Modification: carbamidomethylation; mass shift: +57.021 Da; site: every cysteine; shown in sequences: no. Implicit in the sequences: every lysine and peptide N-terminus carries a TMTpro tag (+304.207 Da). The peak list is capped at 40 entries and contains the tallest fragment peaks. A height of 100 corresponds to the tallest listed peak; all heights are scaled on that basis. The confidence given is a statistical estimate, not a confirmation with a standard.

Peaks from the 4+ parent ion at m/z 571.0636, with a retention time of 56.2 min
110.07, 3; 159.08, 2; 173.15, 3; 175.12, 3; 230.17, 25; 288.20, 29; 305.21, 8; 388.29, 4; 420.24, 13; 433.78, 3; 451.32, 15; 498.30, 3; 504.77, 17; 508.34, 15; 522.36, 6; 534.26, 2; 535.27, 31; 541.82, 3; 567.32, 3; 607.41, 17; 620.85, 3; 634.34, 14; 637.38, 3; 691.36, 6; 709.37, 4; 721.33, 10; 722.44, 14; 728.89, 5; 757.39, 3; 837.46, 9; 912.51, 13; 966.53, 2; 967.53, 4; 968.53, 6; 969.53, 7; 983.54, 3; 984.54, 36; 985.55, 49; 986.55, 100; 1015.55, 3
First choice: EKESTGTDTSDAK
Estimated probability: 90%
PTMs: only the fixed ones
Formula: C77[13C]21H164N18[15N]6O36
Explained intensity: 10%
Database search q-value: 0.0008
Source protein: G protein-regulated inducer of neurite outgrowth 3 (GPRIN3, Q6ZVF9)
Residues: 548-560
Measured neutral mass: 2280.225 Da
Peak labels:
110.07, 3 (?); 159.08, 2 (?); 173.15, 3 (?); 175.12, 3 (?); 230.17, 25 (?); 288.20, 29 (?); 305.21, 8 (tag ion); 388.29, 4 (?); 420.24, 13 (?); 433.78, 3 (b2 2+); 451.32, 15 (y1); 498.30, 3 (b3 2+); 504.77, 17 (?); 508.34, 15 (?); 522.36, 6 (y2); 534.26, 2 (?); 535.27, 31 (?); 541.82, 3 (b4 2+); 567.32, 3 (?); 607.41, 17 (?); 620.85, 3 (b6 2+); 634.34, 14 (?); 637.38, 3 (y3); 691.36, 6 (?); 709.37, 4 (?); 721.33, 10 (?); 722.44, 14 (?); 728.89, 5 (b8 2+); 757.39, 3 (?); 837.46, 9 (?); 912.51, 13 (?); 966.53, 2 (?); 967.53, 4 (?); 968.53, 6 (?); 969.53, 7 (?); 983.54, 3 (?); 984.54, 36 (?); 985.55, 49 (?); 986.55, 100 (?); 1015.55, 3 (?)

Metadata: Species of origin: Homo sapiens. The peptides result from digestion with trypsin. Spectra were acquired by HCD fragmentation; the instrument was Orbitrap Exploris 480.